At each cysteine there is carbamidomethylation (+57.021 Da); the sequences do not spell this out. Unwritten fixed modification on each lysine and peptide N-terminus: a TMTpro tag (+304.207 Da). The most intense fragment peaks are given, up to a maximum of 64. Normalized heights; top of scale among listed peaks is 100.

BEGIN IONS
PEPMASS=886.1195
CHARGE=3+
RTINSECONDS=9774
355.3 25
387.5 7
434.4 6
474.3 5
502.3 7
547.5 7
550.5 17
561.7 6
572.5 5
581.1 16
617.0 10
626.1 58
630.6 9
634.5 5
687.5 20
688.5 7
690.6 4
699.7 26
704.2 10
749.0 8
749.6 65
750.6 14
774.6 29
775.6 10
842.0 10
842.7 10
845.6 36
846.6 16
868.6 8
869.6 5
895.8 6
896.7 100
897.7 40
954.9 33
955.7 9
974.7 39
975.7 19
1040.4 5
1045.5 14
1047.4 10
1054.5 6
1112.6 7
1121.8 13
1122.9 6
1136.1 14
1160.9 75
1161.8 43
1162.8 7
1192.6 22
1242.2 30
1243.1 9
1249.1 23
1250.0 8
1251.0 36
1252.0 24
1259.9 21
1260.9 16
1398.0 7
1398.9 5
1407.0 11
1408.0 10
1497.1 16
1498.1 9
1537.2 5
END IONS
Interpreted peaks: 896.7 b_5 | 1160.9 y_9 | 749.6 b_4 | 626.1 b_8^2 | 1161.8 y_9+i | 897.7 b_5+i | 974.7 y_8 | 845.6 y_7 | 954.9 y_15^2 | 774.6 y_6 | 699.7 b_9^2 | 1259.9 y_10 | 687.5 y_5 | 550.5 y_4 | 1497.1 b_10 | 1260.9 y_10+i | 581.1 y_9^2 | 846.6 y_7+i | 1045.5 b_15-H2O^2 | 750.6 b_4+i | 1121.8 b_7 | 1407.0 y_11 | 1408.0 y_11+i | 704.2 y_11^2 | 842.0 b_11^2 | 775.6 y_6+i | 1498.1 b_10+i | 630.6 y_10^2 | 868.6 a_5 | 749.0 b_10^2 | 387.5 y_3 | 688.5 y_5+i | 547.5 b_2 | 1398.0 b_9 | 1122.9 b_7+i | 434.4 b_1 | 1054.5 b_15^2 | 634.5 b_3 | 1398.9 b_9+i | 690.6 b_9-H2O^2
Match: ELSDFPQEFVWEASHYLVR - almost certain
Modifications: only the fixed ones; Formula: C118[13C]7H179N27[15N]2O35; Theoretical neutral mass: 2655.3294 Da; Explained intensity: 74%; Protein's organism: Homo sapiens

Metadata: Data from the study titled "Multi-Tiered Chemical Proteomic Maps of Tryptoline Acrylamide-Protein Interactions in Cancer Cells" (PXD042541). The sample analysed here came from Homo sapiens. Sample details: strain: Ramos; material: cells. The sample was digested using trypsin. Fragmented by CID. Fragment masses are of low resolution, good to about 0.5 m/z.